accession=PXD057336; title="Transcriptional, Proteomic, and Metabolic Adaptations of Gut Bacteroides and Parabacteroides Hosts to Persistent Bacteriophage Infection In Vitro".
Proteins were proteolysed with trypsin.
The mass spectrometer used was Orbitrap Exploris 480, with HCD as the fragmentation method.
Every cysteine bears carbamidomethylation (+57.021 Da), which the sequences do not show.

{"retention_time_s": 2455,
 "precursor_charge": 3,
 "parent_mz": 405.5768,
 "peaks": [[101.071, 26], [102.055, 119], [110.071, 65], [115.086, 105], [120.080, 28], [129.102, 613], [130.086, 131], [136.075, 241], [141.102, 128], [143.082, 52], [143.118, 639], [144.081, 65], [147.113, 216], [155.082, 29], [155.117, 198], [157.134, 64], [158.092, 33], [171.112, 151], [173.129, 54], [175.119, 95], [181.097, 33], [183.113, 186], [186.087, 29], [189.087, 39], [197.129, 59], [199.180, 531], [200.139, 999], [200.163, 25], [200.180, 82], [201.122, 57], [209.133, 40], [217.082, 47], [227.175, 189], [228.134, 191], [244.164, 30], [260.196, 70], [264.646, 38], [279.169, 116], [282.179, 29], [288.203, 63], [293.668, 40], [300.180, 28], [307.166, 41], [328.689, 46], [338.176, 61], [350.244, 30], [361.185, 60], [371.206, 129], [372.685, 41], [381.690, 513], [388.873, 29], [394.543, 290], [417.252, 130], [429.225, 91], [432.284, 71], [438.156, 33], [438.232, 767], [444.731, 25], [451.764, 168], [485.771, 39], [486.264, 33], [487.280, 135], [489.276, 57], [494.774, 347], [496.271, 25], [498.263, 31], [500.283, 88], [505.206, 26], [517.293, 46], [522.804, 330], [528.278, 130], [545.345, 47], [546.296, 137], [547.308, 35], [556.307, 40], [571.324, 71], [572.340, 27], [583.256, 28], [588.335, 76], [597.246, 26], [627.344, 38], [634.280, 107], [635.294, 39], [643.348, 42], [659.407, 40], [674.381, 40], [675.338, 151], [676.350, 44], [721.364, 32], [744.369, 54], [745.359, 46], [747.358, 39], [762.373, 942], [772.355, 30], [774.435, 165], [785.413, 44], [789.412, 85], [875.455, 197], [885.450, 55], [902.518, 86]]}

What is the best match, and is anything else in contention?
#1 AVAAKDNITAIK [secure]

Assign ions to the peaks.
129.102 (y1-18), 130.086 (y1-17), 143.118 (a2), 147.113 (y1), 171.112 (b2), 260.196 (y2), 432.284 (y4), 451.764 (y8^2), 487.280 (y9^2), 522.804 (y10^2), 556.307 (b6), 572.340 (y11^2), 659.407 (y6), 774.435 (y7), 902.518 (y8)
Likely also present: NIILSEENRK, charge 3, m/z 405.89; its peaks: 228.134 (b2), 417.252 (y3), 546.296 (y4), 675.338 (y5), 762.373 (y6), 875.455 (y7)